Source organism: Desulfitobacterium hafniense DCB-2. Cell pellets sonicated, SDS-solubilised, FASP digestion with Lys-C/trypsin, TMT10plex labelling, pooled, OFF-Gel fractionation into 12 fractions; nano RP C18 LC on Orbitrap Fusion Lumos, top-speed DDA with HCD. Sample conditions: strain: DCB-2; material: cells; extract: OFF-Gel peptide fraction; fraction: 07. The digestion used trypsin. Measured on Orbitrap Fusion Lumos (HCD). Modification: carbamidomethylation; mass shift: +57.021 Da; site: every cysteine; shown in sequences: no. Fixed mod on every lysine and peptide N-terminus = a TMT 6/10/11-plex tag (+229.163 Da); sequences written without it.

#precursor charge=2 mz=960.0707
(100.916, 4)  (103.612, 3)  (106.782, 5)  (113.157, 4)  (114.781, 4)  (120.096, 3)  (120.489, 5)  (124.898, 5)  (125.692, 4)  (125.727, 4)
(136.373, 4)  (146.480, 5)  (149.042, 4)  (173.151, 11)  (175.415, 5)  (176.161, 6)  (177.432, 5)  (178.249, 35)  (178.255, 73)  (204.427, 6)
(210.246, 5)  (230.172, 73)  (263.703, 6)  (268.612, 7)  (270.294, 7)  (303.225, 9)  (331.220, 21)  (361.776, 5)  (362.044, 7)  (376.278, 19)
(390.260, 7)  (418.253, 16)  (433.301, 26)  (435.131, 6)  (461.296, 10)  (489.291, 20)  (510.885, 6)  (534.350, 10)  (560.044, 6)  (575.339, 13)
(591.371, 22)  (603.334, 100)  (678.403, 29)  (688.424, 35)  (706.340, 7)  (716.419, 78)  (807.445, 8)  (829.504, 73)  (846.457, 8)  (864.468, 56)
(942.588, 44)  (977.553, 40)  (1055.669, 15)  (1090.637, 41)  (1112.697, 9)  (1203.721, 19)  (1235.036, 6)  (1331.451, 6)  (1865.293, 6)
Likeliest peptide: TSANILLLGESGTGK
Match confidence: almost certain, 99%
PTMs: only the fixed ones | Elemental formula: C78[13C]8H149N19[15N]2O27 | Precursor mass error: +6.6 ppm | Share of listed intensity explained: 75% | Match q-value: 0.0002 | Protein match: Sigma54 specific transcriptional regulator, Fis family (Dhaf_1900, B8FQQ1) | Residues: 420-434 | Measured neutral mass: 1918.127 Da
Peak assignments: 376.278 = y1+, 433.301 = y2+, 534.350 = y3+, 591.371 = y4+, 678.403 = y5+, 807.445 = y6+, 864.468 = y7+, 977.553 = y8+, 1090.637 = y9+, 1203.721 = y10+, 331.220 = b1+, 418.253 = b2+, 489.291 = b3+, 603.334 = b4+, 716.419 = b5+, 829.504 = b6+, 942.588 = b7+, 1055.669 = b8+, 1112.697 = b9+, 846.457 = y7-H2O+, 303.225 = a1+, 390.260 = a2+, 461.296 = a3+, 575.339 = a4+, 688.424 = a5+, 230.172 = cleaved tag